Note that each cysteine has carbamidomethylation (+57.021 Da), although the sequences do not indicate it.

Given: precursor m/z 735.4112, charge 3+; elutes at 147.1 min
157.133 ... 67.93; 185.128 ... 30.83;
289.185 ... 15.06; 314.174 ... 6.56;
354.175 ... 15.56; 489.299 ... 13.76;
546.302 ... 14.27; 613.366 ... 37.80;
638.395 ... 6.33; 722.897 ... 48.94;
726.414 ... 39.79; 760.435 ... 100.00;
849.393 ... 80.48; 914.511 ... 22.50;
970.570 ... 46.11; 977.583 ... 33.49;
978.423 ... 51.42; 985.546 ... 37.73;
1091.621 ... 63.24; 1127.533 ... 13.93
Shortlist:
  KLNSAVFPGAQGGPLEHVIAAK (0.90)
Mods: none
Molecular formula: C100H162N28O28
Calculated mass: 2203.2113 Da
Cleavages seen: 8 of 21
Protein: Serine hydroxymethyltransferase 2 (glyA2, Q88Q27)
Taxon: Pseudomonas putida
Neutral mass: 2203.212 Da
Fragment assignments: 760.435 b7+, 157.133 int IA-CO, 1091.621 y11+, 722.897 y15++, 613.366 b6+, 985.546 b10+, 977.583 y9+, 185.128 int IA, 914.511 b9+, 354.175 int PGAQ, 289.185 y3+, 489.299 y9++, 638.395 y6+

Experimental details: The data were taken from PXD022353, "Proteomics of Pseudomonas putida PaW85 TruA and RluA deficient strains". The sample material stems from Pseudomonas putida KT2440. Conditions of this sample: strain: PaW85 (KT2440 isogenic); material: whole cells; genotype: rluA deletion; medium: M9 glucose + casamino acids; time: mid-log phase. Proteins were proteolysed with trypsin. Measured on LTQ Orbitrap XL.